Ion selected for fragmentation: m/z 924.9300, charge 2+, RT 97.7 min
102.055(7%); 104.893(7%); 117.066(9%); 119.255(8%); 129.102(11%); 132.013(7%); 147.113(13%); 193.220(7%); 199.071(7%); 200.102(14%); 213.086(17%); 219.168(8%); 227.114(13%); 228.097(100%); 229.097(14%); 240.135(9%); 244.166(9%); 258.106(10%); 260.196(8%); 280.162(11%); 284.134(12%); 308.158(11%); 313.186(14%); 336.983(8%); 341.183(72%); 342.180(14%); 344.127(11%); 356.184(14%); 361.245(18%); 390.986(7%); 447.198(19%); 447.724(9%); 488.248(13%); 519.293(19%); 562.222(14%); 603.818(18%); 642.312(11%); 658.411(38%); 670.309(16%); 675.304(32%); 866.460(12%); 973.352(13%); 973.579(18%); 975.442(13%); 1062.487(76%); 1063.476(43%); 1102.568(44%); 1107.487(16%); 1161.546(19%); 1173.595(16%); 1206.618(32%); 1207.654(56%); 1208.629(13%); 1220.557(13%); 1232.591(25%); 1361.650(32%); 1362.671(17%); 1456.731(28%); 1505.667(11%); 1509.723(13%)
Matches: {"ETLGSEAVSSNVIDYGHA": "secure, 99%"}
Elemental formula: C78H121N21O31 | Calculated monoisotopic mass: 1847.8537 Da | Precursor mass error: -4.5 ppm | Share of listed intensity explained: 26% | Cleavages seen: 11 of 17 | Protein match: Zinc finger protein 638 (ZNF638, Q14966) | Taxon: Homo sapiens | Residues whose order the peaks leave open: E1-L3, G4-S5, S10-V12, H17-A18
Peak assignments:
102.055: a1
213.086: b2-H2O
227.114: y2
284.134: y3
447.198: y4
562.222: y5
670.309: b7-H2O
675.304: y6
975.442: y9
1062.487: y10
1161.546: y11
1232.591: y12
1361.650: y13
1505.667: y15

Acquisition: Origin (species): Homo sapiens. Note that fragmentation was by HCD.